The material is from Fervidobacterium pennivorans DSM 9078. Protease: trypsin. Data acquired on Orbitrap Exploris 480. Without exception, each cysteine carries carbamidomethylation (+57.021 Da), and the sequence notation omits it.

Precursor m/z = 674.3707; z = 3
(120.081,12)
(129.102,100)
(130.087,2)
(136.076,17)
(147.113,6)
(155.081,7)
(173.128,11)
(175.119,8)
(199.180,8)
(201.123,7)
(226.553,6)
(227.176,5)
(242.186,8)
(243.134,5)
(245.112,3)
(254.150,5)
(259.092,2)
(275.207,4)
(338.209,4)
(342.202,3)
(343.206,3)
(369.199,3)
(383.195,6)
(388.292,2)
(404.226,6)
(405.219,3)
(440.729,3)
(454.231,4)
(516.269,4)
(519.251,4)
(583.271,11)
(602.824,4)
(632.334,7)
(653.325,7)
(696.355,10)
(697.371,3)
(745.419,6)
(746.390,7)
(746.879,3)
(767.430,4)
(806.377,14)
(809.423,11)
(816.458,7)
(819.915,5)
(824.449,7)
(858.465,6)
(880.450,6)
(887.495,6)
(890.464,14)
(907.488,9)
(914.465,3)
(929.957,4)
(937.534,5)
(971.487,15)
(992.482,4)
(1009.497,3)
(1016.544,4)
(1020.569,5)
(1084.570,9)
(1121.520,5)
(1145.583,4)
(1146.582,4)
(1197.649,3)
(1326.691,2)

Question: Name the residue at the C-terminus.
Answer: Residue: lysine (K).

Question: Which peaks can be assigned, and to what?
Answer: 147.113 [y1], 275.207 [y2], 388.292 [y3], 767.430 [y6], 914.465 [y7], 971.487 [y8], 1084.570 [y9], 1197.649 [y10], 1326.691 [y11], 890.464 [y16 2+], 242.186 [b2], 824.449 [b8], 937.534 [b9], 129.102 [y1-H2O], 130.087 [y1-NH3], 907.488 [y8-CH4SO], 1020.569 [y9-CH4SO], 858.465 [y16-CH4SO 2+], 254.150 [internal PGV], 454.231 [internal PGVEA], 583.271 [internal PGVEAE], 136.076 [Imm-Y]

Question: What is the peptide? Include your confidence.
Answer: IKPGVEAEIIGM(ox)SYEIKK
Confidence: near certain, 99%

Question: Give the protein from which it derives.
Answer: Elongation factor Tu (tuf, H9UD99), residues 240 to 257.